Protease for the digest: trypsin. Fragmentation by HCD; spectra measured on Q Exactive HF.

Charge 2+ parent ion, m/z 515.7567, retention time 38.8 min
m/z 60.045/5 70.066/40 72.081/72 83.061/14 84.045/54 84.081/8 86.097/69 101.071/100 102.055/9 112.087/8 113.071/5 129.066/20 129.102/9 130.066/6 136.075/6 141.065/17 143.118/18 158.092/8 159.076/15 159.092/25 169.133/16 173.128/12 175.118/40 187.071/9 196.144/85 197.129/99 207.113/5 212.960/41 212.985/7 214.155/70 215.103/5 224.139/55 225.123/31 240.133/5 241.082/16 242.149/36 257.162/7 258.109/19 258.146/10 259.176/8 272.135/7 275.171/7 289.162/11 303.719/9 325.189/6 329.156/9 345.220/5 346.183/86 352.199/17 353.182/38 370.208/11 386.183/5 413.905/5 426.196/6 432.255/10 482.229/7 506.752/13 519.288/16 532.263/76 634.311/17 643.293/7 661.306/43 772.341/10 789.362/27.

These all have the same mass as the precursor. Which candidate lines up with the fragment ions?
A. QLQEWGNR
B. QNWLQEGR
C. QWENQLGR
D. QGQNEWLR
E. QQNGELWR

QLQEWGNR (A).

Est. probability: 0.99
Peaks accounted for:
E-H2O immonium 84.05
L/I immonium 86.10
a1 101.07
E immonium 102.06
R-NH3 immonium 112.09
y1-NH3 158.09
W immonium 159.09
y1 175.12
a2 214.16
b2-H2O 224.14
b2-NH3 225.12
b2 242.15
internal-QE 258.11
y2-NH3 272.14
y2 289.16
y3-NH3 329.16
y3 346.18
b3-H2O 352.20
b3-NH3 353.18
b3 370.21
y6-H2O^2 386.18
b4-NH3 482.23
p-H2O^2 506.75
y4 532.26
y5-H2O 643.29
y5 661.31
y6-NH3 772.34
y6 789.36